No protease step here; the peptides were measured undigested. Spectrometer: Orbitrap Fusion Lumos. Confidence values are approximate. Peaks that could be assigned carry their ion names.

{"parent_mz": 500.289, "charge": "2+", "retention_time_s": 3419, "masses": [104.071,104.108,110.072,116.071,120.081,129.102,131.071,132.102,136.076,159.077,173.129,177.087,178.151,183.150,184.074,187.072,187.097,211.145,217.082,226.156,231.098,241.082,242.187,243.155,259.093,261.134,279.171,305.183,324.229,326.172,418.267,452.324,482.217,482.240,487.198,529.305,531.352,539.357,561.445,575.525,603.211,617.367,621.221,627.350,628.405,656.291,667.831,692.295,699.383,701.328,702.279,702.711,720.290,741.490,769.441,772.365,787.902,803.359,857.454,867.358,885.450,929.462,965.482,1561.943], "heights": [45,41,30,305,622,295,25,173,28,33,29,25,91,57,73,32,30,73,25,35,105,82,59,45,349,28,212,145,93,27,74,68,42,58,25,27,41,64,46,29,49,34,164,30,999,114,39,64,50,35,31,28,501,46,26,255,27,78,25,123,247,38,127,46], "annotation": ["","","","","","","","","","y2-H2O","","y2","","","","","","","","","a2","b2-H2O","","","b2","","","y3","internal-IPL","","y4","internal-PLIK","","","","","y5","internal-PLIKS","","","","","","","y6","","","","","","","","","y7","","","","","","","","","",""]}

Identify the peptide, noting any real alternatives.
EEIPLIKSA [99%]